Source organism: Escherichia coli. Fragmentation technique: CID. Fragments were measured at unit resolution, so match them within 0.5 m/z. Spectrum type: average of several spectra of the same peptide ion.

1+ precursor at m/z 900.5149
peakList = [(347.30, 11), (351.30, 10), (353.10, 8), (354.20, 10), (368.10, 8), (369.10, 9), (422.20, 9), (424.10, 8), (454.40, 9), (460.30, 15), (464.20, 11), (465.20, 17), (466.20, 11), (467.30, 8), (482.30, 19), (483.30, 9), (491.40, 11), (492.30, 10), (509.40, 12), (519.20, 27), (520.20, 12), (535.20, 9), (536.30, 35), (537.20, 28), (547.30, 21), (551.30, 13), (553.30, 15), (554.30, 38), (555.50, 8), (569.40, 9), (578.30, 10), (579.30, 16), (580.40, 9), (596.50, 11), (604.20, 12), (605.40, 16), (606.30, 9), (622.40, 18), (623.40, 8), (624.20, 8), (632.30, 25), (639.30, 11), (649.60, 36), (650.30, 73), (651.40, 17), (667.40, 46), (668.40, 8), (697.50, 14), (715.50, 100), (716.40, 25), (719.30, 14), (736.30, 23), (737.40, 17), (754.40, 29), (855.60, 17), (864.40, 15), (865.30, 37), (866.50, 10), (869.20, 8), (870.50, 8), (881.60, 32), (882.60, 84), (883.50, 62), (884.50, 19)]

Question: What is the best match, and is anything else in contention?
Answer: ANPASLLSK
Est. probability: 0.99

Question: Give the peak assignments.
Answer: y_3 (347.30); b_4 (354.20); y_4 (460.30); b_6-H2O (536.30); y_5 (547.30); b_6 (554.30); b_7 (667.40); b_7 isotope (668.40); y_7 (715.50); y_7 isotope (716.40); b_8 (754.40); precursor-H2O (882.60)

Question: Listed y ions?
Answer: y3, y4, y5 and y7.

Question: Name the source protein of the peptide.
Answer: Dipeptide and tripeptide permease B (dtpB, P36837), residues 124 to 132.